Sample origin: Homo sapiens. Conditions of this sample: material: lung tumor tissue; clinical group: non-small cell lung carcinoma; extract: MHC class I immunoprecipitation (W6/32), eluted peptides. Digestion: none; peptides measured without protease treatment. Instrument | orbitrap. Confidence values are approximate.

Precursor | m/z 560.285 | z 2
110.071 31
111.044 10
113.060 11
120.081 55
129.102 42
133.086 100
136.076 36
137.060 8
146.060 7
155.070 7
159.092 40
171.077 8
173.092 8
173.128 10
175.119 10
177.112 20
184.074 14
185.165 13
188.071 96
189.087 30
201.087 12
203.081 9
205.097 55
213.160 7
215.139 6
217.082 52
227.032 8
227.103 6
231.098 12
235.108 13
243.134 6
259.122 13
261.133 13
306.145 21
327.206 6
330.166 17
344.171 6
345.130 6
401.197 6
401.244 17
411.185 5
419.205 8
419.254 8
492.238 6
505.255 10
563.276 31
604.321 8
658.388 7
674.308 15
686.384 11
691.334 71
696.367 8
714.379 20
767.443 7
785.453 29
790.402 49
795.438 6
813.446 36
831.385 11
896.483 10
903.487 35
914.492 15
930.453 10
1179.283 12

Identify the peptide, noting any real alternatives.
SELVQAMRW [99%]

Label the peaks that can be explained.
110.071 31 n/a
111.044 10 n/a
113.060 11 n/a
120.081 55 n/a
129.102 42 n/a
133.086 100 n/a
136.076 36 n/a
137.060 8 n/a
146.060 7 n/a
155.070 7 n/a
159.092 40 imm W
171.077 8 n/a
173.092 8 n/a
173.128 10 n/a
175.119 10 n/a
177.112 20 n/a
184.074 14 n/a
185.165 13 n/a
188.071 96 n/a
189.087 30 a2
201.087 12 n/a
203.081 9 n/a
205.097 55 y1
213.160 7 n/a
215.139 6 n/a
217.082 52 b2
227.032 8 n/a
227.103 6 n/a
231.098 12 n/a
235.108 13 n/a
243.134 6 n/a
259.122 13 n/a
261.133 13 n/a
306.145 21 n/a
327.206 6 n/a
330.166 17 b3
344.171 6 y2-NH3
345.130 6 n/a
401.197 6 n/a
401.244 17 n/a
411.185 5 n/a
419.205 8 n/a
419.254 8 n/a
492.238 6 y3
505.255 10 n/a
563.276 31 y4
604.321 8 n/a
658.388 7 n/a
674.308 15 y5-NH3
686.384 11 n/a
691.334 71 y5
696.367 8 n/a
714.379 20 n/a
767.443 7 n/a
785.453 29 n/a
790.402 49 y6
795.438 6 n/a
813.446 36 n/a
831.385 11 n/a
896.483 10 n/a
903.487 35 y7
914.492 15 n/a
930.453 10 n/a
1179.283 12 n/a

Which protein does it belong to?
Cullin-7 (CUL7, Q14999), residues 305 to 313.

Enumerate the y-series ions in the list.
y1, y3, y4, y5, y6 and y7.